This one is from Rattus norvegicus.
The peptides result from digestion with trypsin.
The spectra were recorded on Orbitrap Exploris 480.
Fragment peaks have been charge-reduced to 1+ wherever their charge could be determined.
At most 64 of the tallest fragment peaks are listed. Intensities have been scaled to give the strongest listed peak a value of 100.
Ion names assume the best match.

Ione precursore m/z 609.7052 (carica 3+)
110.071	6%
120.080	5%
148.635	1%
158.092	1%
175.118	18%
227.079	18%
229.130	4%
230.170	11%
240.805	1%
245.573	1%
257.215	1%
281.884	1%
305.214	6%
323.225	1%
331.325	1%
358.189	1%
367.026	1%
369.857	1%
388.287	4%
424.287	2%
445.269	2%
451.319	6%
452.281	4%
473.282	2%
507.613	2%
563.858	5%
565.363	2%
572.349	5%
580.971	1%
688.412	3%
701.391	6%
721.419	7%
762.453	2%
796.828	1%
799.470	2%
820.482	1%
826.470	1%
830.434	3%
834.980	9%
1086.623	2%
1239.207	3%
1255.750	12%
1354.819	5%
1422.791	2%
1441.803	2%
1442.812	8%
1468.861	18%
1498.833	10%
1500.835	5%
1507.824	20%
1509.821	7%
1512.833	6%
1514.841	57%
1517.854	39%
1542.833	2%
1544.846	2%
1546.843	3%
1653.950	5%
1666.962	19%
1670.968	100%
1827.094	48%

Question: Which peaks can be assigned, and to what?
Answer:
175.118  y1+ +R
473.282  y4+ +NIA
572.349  y5+ +V
701.391  y6+ +E
830.434  y7+ +E
688.412  y9++ +LK(tmtpro)
452.281  b1+ +(tmtpro)-F
565.363  b2+ +L
563.858  b4++ +K(tmtpro)E
1255.750  b5+ +E
1354.819  b6+ +V
1468.861  b7+ +N
158.092  y1-NH3+
229.130  y2-NH3+
424.287  a1+
1827.094  precursor+
120.080  imm F
305.214  cleaved tag

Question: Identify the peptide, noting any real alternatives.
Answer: (tmtpro)-FLK(tmtpro)EEVNIAR, 99%

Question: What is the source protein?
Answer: Neuronal-specific septin-3 (Septin3, Q9WU34), residues 153 to 162; the same sequence is also encoded elsewhere (other genes: 1).

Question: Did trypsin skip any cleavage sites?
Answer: The chain stayed uncut after K3, which makes 1.

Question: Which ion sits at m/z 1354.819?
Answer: m/z 1354.819, ion b6+, the first 6 residues (FLKEEV), charge 1+.

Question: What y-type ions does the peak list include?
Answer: y1, y4, y5, y6, y7 and y9.